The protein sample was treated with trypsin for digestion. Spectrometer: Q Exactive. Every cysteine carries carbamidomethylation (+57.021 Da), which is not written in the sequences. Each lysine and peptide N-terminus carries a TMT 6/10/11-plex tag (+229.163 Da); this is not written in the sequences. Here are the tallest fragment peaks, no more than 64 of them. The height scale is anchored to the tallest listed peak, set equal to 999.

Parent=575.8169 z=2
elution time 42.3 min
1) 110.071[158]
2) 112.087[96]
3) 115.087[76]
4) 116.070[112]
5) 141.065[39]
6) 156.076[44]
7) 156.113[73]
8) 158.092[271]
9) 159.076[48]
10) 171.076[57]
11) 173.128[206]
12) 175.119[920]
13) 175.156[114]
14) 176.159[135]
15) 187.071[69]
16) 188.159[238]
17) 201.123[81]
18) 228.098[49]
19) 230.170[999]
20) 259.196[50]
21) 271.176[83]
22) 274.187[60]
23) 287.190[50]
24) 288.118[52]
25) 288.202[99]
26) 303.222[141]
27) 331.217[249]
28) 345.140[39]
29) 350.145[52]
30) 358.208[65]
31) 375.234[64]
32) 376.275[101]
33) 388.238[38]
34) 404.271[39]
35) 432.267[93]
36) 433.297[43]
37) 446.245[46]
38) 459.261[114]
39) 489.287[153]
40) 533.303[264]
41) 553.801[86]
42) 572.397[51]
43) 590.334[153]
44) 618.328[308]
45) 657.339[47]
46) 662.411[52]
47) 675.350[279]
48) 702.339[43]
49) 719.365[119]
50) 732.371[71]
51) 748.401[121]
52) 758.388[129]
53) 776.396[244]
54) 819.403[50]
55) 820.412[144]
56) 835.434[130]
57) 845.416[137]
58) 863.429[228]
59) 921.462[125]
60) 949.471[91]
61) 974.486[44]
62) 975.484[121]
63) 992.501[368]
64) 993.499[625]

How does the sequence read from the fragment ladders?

The uncharged mass of the precursor at m/z 575.8169 (2+) is 1149.619 Da.

y ions read from the C-terminal end; the starting point is water plus a proton (19.018):
y1 175.119: +156.101 = R
y2 288.202: +113.083 = L/I
y3 375.234: +87.032 = S
y5 533.303: +158.069 = a gap consistent with A + S, or G + T
y ion 719.365: +186.062 = a gap consistent with W, or A + D, or E + G
y ion 820.412: +101.047 = T
The last y ion falls 330.21 short of MH+, which corresponds to T with the terminal +229.16

b ions in order from the N-terminus, measured from a proton (1.007):
b1 331.217: +330.210 = T with the terminal +229.16
b2 432.267: +101.050 = T
b3 489.287: +57.020 = G
b4 618.328: +129.041 = E
b5 675.350: +57.022 = G
b6 776.396: +101.046 = T
b7 863.429: +87.033 = S
Gap between the last b ion and the whole peptide (MH+, less water): 269.19 = a gap consistent with L/I + R

The spectrum matches TTGEGTSLR, whose calculated mass is 1149.619 Da. The masses do not tell L from I, so that choice is not read from the ladders.

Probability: 99%
Peaks accounted for: 112.087 imm(R-NH3) | 141.065 internal TG-H2O | 158.092 y1-NH3 | 159.076 internal TG | 173.128 internal SL-CO | 175.119 y1 | 187.071 internal GE | 201.123 internal SL | 230.170 intact tag | 271.176 y2-NH3 | 288.118 internal TGE | 288.202 y2 | 303.222 a1 | 331.217 b1 | 345.140 internal TGEG | 358.208 y3-NH3 | 375.234 y3 | 404.271 a2 | 432.267 b2 | 489.287 b3 | 533.303 y5 | 590.334 a4 | 618.328 b4 | 657.339 b5-H2O | 675.350 b5 | 702.339 y7-NH3 | 719.365 y7 | 748.401 a6 | 758.388 b6-H2O | 776.396 b6 | 820.412 y8 | 835.434 a7 | 845.416 b7-H2O | 863.429 b7